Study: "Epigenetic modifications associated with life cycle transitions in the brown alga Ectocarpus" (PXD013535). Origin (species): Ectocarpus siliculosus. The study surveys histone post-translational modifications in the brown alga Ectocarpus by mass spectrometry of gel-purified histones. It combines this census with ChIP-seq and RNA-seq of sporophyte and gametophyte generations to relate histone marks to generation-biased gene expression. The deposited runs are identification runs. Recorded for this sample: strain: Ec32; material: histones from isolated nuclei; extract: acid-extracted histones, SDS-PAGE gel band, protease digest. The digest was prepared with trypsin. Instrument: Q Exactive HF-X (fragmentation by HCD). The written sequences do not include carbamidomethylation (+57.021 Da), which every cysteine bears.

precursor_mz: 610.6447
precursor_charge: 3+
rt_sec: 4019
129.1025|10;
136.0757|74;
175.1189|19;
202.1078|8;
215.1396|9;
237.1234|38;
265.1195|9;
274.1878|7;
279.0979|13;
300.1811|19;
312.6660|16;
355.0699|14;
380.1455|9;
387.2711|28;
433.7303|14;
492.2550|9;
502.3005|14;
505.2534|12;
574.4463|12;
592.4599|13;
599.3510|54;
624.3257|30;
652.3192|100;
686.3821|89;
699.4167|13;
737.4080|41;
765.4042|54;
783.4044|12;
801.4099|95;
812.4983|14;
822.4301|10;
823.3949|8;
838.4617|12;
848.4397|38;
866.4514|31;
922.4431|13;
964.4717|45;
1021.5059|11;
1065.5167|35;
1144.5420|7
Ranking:
* SRGFGFITYDSPDIVR	confident, 99%
Modifications: none | Chemical formula: C83H124N22O25 | Bonds covered: 11 of 15 | Measured neutral mass: 1828.912 Da
Marked peaks: 175.12 is y1, 274.19 is y2, 387.27 is y3, 502.30 is y4, 599.35 is y5, 300.18 is y5^2+, 686.38 is y6, 801.41 is y7, 964.47 is y8, 1065.52 is y9, 505.25 is b5, 652.32 is b6, 765.40 is b7, 866.45 is b8, 433.73 is b8^2+, 1144.54 is b10, 783.40 is y7-H2O, 848.44 is b8-H2O, 624.33 is a6, 737.41 is a7, 838.46 is a8, 215.14 is IT internal, 237.12 is TY-CO internal, 265.12 is TY internal, 279.10 is YD internal, 380.15 is TYD internal, 136.08 is imm Y